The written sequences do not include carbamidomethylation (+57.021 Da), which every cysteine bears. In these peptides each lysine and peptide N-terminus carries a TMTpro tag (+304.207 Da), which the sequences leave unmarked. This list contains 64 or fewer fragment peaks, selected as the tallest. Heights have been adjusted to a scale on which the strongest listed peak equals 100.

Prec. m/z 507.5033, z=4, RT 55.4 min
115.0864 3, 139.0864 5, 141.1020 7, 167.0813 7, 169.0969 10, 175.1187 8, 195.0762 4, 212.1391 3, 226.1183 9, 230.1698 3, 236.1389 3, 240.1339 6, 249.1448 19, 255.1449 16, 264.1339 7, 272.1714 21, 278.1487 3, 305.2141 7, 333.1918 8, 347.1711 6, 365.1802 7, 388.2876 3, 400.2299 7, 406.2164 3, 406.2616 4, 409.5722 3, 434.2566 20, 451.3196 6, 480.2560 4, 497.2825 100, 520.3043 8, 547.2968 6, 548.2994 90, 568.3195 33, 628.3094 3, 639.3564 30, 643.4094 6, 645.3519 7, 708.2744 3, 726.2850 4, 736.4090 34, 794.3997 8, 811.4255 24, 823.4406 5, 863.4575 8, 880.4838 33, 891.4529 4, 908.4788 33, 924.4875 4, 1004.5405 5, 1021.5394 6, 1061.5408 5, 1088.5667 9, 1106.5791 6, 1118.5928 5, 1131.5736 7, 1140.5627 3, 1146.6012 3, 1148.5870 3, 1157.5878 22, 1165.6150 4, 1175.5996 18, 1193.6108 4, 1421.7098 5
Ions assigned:
497.2825  y(4)
548.2994  b(2)
736.4090  y(7)
908.4788  b(6)-H3PO4
568.3195  y(5)
639.3564  y(6)
811.4255  b(5)-H3PO4
272.1714  y(2)
434.2566  b(1)
249.1448  y(4)++
255.1449  y(2)-NH3
169.0969  internal PA
226.1183  internal PQ
520.3043  a(2)
175.1187  y(1)
645.3519  b(3)
400.2299  y(3)
305.2141  tag ion
141.1020  internal PA-CO
1021.5394  y(10)
1106.5791  b(8)-H3PO4
240.1339  internal PAA
823.4406  y(8)
1118.5928  y(11)
1193.6108  b(9)-H3PO4
480.2560  y(4)-NH3
406.2616  a(1)
924.4875  y(9)
Best match: ENPPS[Phospho]PPTSPAAPQPR (prob. 99%)
Modified residues: phosphorylation on S5
Share of listed intensity explained: 69%
Protein: Swi5-dependent recombination DNA repair protein 1 homolog (Sfr1, Q8BP27)
Stretches of unproven order: P4-S5

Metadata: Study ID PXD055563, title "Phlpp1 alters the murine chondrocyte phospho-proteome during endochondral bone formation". The sample comes from Mus musculus. Proteins were digested with trypsin. The experiment used Orbitrap Fusion Lumos as its mass spectrometer.